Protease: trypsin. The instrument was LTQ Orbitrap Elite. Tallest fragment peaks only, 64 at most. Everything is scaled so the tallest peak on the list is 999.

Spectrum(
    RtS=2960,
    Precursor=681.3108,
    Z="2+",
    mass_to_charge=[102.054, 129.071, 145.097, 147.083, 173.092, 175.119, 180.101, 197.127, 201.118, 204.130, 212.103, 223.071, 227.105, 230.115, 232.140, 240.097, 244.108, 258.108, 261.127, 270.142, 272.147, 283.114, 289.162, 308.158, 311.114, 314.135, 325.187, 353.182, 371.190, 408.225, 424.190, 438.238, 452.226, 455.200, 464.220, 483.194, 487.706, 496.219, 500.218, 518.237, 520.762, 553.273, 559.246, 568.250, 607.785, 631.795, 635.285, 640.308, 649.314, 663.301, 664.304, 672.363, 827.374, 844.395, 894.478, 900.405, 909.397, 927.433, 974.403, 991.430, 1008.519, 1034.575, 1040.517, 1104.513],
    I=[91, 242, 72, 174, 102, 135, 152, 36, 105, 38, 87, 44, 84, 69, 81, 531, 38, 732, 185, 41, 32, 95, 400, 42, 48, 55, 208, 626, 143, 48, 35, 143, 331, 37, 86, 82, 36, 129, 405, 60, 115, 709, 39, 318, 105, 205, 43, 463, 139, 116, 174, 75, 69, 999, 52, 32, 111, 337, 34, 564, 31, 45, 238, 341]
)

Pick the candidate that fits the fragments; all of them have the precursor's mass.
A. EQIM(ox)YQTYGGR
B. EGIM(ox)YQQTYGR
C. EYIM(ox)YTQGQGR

Option: A; peptide: EQIM(ox)YQTYGGR. Matches among the b and y ions: 11 for A, 2 for B and 2 for C.

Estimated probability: 99%
Annotated peaks: y1 175.119 | y2 232.140 | y3 289.162 | y4 452.226 | y5 553.273 | y7 844.395 | y8 991.430 | y8^2 496.219 | y9 1104.513 | b2 258.108 | b3 371.190 | y6-NH3 664.304 | y7-NH3 827.374 | y8-CH4SO 927.433 | y8-NH3 974.403 | y8-CH4SO^2 464.220 | y8-NH3^2 487.706 | y9-CH4SO 1040.517 | y10-H2O^2 607.785 | b2-H2O 240.097 | b3-H2O 353.182 | b4-H2O 500.218 | a1 102.054 | a2 230.115 | prec-CH4SO^2 649.314 | int(IM(ox)) 261.127 | int(IM(ox)Y) 424.190